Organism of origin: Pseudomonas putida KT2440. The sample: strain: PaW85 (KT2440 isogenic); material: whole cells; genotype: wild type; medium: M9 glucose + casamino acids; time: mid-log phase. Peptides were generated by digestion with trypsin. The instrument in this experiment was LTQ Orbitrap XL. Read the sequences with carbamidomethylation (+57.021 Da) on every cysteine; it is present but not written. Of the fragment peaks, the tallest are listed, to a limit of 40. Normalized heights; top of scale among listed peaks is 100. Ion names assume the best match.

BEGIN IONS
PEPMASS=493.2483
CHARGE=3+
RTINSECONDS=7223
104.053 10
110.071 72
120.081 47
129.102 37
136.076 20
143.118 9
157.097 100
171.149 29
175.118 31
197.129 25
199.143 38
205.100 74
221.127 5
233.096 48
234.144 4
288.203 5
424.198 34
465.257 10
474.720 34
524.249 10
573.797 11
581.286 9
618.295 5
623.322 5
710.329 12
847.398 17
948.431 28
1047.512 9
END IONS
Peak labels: 175.118 y1, 581.286 y5, 710.329 y6, 847.398 y7, 424.198 y7^2, 948.431 y8, 474.720 y8^2, 1047.512 y9, 524.249 y9^2, 573.797 y10^2, 623.322 y11^2, 233.096 b2, 205.100 a2, 171.149 int. VV-CO, 199.143 int. VV, 104.053 imm M, 110.071 imm H, 120.081 imm F
ID: TMVVVTHEMGFAR
Estimated probability: 99%
Mods: none; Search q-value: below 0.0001; Protein match: Histidine lysine / arginine / ornithine ABC transporter-ATP binding subunit (hisP, Q88EI0); Location: 201-213; Protein's organism: Pseudomonas putida; Precursor neutral mass: 1476.723 Da